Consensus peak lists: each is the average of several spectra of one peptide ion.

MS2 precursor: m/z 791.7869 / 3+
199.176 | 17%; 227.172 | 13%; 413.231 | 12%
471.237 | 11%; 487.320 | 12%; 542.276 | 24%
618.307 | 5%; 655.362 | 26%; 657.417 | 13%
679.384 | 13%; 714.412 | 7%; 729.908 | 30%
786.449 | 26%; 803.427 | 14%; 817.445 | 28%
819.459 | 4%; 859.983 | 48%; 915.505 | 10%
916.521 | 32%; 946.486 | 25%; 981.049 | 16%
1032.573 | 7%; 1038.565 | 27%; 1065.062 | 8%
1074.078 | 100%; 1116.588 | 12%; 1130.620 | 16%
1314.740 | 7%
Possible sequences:
- LLADELFLTKLGIEC[+57.0215]GIGLVAK (prob. 99%)
PTMs: carbamidomethylation on C15
Elemental formula: C109H185N25O31S
Assigned peaks:
m/z 1074.078: y20++
m/z 859.983: y16++
m/z 916.521: y17++
m/z 729.908: y14++
m/z 817.445: y8+
m/z 1038.565: y19++
m/z 786.449: y15++
m/z 655.362: b6+
m/z 946.486: y9+
m/z 542.276: b5+
m/z 199.176: a2+
m/z 981.049: y18++
m/z 1130.620: y21++
m/z 227.172: b2+
m/z 657.417: y7+
m/z 679.384: y13++
m/z 487.320: y5+
m/z 1116.588: y11+
m/z 413.231: b4+
m/z 915.505: b8+
m/z 1065.062: y20-H2O++
m/z 714.412: b13++
m/z 1314.740: b12+

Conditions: Sample source (organism): Zea mays. Peptide fragmentation: CID.